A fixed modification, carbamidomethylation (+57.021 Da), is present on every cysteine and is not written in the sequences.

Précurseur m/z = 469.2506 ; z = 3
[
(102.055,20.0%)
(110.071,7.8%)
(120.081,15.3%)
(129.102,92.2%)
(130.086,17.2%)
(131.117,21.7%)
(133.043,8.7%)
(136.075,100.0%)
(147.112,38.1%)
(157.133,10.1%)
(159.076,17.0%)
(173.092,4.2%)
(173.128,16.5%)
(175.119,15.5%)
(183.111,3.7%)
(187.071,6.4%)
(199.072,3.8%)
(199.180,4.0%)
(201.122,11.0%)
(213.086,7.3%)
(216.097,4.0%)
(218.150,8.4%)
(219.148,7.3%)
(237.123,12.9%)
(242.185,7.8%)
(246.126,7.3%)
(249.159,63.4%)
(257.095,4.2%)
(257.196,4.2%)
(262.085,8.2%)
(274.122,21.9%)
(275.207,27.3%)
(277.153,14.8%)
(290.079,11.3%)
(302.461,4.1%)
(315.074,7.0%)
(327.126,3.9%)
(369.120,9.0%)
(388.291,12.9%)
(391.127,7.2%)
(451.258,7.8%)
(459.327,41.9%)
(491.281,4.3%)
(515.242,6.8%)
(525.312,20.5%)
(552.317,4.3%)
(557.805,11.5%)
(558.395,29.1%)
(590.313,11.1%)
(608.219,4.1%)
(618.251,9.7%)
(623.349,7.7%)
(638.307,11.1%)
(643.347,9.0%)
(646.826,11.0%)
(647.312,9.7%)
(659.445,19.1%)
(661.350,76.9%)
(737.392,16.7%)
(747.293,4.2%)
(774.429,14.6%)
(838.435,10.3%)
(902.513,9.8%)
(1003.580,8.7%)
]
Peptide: LCETNETVAIKK (prob. 99%)
Modified residues: only the fixed ones | Chemical formula: C59H104N16O21S | Theoretical neutral mass: 1404.7283 Da | Mass error: +1.2 ppm | Share of listed intensity explained: 40% | Bonds covered: 11 of 11 | Protein: Protein kinase domain-containing protein (100117808, A0A7M7M2H8) | Protein's organism: Nasonia vitripennis | Residues whose order the peaks leave open: none
Matched peaks:
[
(102.055,20.0%) (imm. E)
(110.071,7.8%) (unassigned)
(120.081,15.3%) (unassigned)
(129.102,92.2%) (y1-H2O)
(130.086,17.2%) (y1-NH3)
(131.117,21.7%) (unassigned)
(133.043,8.7%) (imm. C(cam))
(136.075,100.0%) (unassigned)
(147.112,38.1%) (y1)
(157.133,10.1%) (unassigned)
(159.076,17.0%) (unassigned)
(173.092,4.2%) (unassigned)
(173.128,16.5%) (unassigned)
(175.119,15.5%) (unassigned)
(183.111,3.7%) (unassigned)
(187.071,6.4%) (unassigned)
(199.072,3.8%) (unassigned)
(199.180,4.0%) (unassigned)
(201.122,11.0%) (unassigned)
(213.086,7.3%) (unassigned)
(216.097,4.0%) (unassigned)
(218.150,8.4%) (unassigned)
(219.148,7.3%) (unassigned)
(237.123,12.9%) (unassigned)
(242.185,7.8%) (unassigned)
(246.126,7.3%) (a2)
(249.159,63.4%) (unassigned)
(257.095,4.2%) (unassigned)
(257.196,4.2%) (y2-H2O)
(262.085,8.2%) (unassigned)
(274.122,21.9%) (b2)
(275.207,27.3%) (y2)
(277.153,14.8%) (unassigned)
(290.079,11.3%) (unassigned)
(302.461,4.1%) (unassigned)
(315.074,7.0%) (unassigned)
(327.126,3.9%) (unassigned)
(369.120,9.0%) (unassigned)
(388.291,12.9%) (y3)
(391.127,7.2%) (internal-CET)
(451.258,7.8%) (unassigned)
(459.327,41.9%) (y4)
(491.281,4.3%) (unassigned)
(515.242,6.8%) (unassigned)
(525.312,20.5%) (unassigned)
(552.317,4.3%) (unassigned)
(557.805,11.5%) (y10-H2O++)
(558.395,29.1%) (y5)
(590.313,11.1%) (unassigned)
(608.219,4.1%) (unassigned)
(618.251,9.7%) (b5)
(623.349,7.7%) (unassigned)
(638.307,11.1%) (y11-NH3++)
(643.347,9.0%) (unassigned)
(646.826,11.0%) (y11++)
(647.312,9.7%) (unassigned)
(659.445,19.1%) (y6)
(661.350,76.9%) (unassigned)
(737.392,16.7%) (unassigned)
(747.293,4.2%) (b6)
(774.429,14.6%) (unassigned)
(838.435,10.3%) (unassigned)
(902.513,9.8%) (y8)
(1003.580,8.7%) (y9)
]

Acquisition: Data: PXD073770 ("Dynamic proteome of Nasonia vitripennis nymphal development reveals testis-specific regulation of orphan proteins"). Derived from Nasonia vitripennis. The proteins underwent trypsin digestion. Instrument used: Q Exactive HF.